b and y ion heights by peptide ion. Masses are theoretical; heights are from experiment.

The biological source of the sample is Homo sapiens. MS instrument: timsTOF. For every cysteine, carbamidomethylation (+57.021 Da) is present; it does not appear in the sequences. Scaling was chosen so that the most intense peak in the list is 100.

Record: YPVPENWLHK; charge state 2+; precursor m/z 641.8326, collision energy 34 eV
261.123	51	b2
284.172	14	y2
360.192	6	b3
397.256	30	y3
457.245	13	b4
583.335	54	y4
586.287	6	b5
697.378	47	y5
700.330	27	b6
923.473	100	y7
999.493	26	b8
1022.542	38	y8
1119.595	22	y9

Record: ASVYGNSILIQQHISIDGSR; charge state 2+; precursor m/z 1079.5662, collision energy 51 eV
258.145	52	b3
319.172	100	y3
434.199	83	y4
634.315	30	y6
747.400	52	y7
1140.576	45	y10
1146.615	63	b11
1253.660	32	y11

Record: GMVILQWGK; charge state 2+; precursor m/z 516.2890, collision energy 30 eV
288.138	92	b3
390.214	69	y3
631.356	99	y5
744.440	100	y6
843.509	66	y7

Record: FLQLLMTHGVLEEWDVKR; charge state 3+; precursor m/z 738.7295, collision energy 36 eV
261.160	48	b2
389.218	56	b3
402.282	37	y3
502.302	66	b4
517.309	61	y4
615.828	62	y10++
684.357	50	y11++
703.389	14	y5
734.881	33	y12++
746.427	41	b6
800.401	79	y13++
832.431	42	y6
856.943	61	y14++
913.485	100	y15++
961.474	51	y7
977.514	46	y16++
1074.558	52	y8

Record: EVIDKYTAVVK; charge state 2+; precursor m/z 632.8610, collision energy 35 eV
680.398	60	y6
748.388	36	b6
808.493	42	y7
920.472	36	b8
923.520	100	y8
1036.604	66	y9

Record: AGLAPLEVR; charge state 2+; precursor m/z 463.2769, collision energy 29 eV
313.187	30	b4
403.230	28	y3
516.314	34	y4
613.367	100	y5
684.404	50	y6
797.488	23	y7
854.509	13	y8

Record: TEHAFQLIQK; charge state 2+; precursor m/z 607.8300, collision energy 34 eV
368.156	48	b3
388.255	100	y3
439.194	64	b4
501.340	50	y4
629.398	53	y5
714.321	74	b6
776.466	66	y6
827.405	54	b7
847.504	64	y7
940.489	39	b8
984.562	35	y8

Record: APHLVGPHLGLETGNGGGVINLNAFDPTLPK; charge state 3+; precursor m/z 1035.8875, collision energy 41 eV
419.240	64	b4
518.309	25	b5
555.350	23	y5
611.341	82	b12++
672.383	20	b7
690.375	99	b14++
892.471	70	y18++
1002.525	50	y9
1092.631	15	b11
1115.609	20	y10
1342.737	100	y12
1431.749	39	b29++
1607.829	8	b17

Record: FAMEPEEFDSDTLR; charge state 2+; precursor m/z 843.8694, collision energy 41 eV
219.113	16	b2
350.153	56	b3
389.251	10	y3
479.196	30	b4
504.278	8	y4
576.249	14	b5
591.310	51	y5
705.291	21	b6
706.337	36	y6
834.334	22	b7
853.405	53	y7
981.402	2	b8
982.448	40	y8
1096.429	1	b9
1111.490	26	y9
1208.543	100	y10
1337.586	23	y11
1399.536	14	b12
1468.626	7	y12

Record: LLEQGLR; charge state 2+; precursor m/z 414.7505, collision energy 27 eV
227.175	8	b2
288.203	6	y2
345.224	30	y3
356.218	10	b3
473.283	40	y4
484.277	4	b4
541.298	8	b5
602.326	100	y5
715.410	49	y6

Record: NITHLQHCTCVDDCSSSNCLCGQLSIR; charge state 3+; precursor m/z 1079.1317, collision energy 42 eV
375.235	58	y3
616.378	56	y5
654.313	100	y11++
682.814	77	b11++
707.383	45	b6
797.840	74	b13++
821.361	59	y14++
833.430	27	y7
946.514	22	y8
964.888	61	b16++
1065.425	70	b18++
1065.937	52	y18++
1329.035	37	y22++

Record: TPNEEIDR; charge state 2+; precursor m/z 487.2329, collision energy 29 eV
290.146	38	y2
403.230	69	y3
442.193	52	b4
532.273	35	y4
571.236	11	b5
661.315	28	y5
775.358	100	y6
799.347	38	b7
872.411	29	y7